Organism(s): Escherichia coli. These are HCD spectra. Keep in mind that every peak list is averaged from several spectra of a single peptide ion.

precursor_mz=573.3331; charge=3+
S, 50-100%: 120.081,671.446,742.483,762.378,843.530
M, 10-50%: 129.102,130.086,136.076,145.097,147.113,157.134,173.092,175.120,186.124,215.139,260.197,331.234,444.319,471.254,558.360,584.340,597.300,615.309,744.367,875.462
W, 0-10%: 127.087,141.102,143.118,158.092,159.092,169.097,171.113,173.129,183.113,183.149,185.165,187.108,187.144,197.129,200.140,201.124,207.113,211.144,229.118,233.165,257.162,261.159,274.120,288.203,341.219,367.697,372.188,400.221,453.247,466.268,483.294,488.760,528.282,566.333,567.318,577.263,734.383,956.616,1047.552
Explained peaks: 147.11 y1+ +K, 260.20 y2+ +I, 331.23 y3+ +A, 444.32 y4+ +L, 558.36 y5+ +N, 671.45 y6+ +L, 742.48 y7+ +A, 843.53 y8+ +T, 956.62 y9+ +I, 186.12 b2+ +GK, 257.16 b3+ +A, 372.19 b4+ +D, 471.25 b5+ +V, 528.28 b6+ +G, 615.31 b7+ +S, 762.38 b8+ +F, 875.46 b9+ +I, 488.76 b10++ +T, 1047.55 b11+ +A, 129.10 y1-H2O+, 130.09 y1-NH3+, 169.10 b2-NH3+, 120.08 b3-H2O++, 453.25 b5-H2O+, 597.30 b7-H2O+, 744.37 b8-H2O+, 734.38 a8+, 145.10 internal TA-CO, 173.09 internal TA, 187.14 internal IT-CO, 197.13 internal IT-H2O, 200.14 internal KA, 215.14 internal IT, 233.17 internal FI-CO, 261.16 internal FI, 341.22 internal LNL, 400.22 internal TALN
Candidates, best first: {"GKADVGSFITALNLAIK": "near certain"}
Mods: none
Molecular formula: C78H132N20O23
Explained intensity: 80%
From protein: 4-hydroxythreonine-4-phosphate dehydrogenase (pdxA, P19624)
Location: 307-323
Organism: Escherichia coli
Order not shown by the fragments: G1-K2